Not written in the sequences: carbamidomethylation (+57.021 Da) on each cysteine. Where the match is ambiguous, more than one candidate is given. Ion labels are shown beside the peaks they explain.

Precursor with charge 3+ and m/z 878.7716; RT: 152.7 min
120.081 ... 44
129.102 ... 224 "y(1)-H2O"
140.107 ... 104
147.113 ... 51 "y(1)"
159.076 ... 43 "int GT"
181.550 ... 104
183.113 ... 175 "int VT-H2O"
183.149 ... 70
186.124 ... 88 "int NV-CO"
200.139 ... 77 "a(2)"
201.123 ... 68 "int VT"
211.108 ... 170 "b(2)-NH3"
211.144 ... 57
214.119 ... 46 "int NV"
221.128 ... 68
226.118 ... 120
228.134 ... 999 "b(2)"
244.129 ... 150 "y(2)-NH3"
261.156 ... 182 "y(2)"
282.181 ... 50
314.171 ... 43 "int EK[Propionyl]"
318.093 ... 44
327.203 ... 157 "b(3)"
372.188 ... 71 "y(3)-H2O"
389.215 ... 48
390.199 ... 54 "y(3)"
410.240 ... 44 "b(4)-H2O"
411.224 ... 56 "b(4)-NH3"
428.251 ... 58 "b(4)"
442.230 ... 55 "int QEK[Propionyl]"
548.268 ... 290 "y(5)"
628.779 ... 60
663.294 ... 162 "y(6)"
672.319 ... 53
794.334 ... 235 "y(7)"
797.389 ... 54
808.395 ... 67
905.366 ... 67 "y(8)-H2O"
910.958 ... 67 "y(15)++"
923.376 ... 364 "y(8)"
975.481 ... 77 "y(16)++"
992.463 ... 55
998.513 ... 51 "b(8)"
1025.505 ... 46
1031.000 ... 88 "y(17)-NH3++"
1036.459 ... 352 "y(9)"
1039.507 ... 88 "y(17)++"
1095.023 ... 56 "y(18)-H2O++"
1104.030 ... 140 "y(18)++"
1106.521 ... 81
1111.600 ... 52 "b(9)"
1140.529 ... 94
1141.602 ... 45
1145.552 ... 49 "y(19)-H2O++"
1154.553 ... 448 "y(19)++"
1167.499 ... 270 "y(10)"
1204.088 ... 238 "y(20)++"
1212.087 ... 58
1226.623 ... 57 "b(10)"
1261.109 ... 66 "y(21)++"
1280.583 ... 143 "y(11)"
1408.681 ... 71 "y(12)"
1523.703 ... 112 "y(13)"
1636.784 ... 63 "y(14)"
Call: LNVTEQEK[Propionyl]IDKLMIEMDGTENK (fairly high, 90%)
Mods: propionylation on K8
Elemental formula: C111H188N28O41S2
Calculated monoisotopic mass: 2633.2928 Da
Precursor error: +0.1 ppm
Backbone bonds with an ion: 20 of 21
Protein: Alpha-enolase (ENO1, P06733)
Position in protein: 82-103
Protein's organism: Homo sapiens
Measured neutral mass: 2633.293 Da

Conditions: Species listed for the study: Escherichia coli and Homo sapiens. Proteins were cut into peptides with trypsin. Fragmentation: HCD; instrument: Orbitrap Eclipse.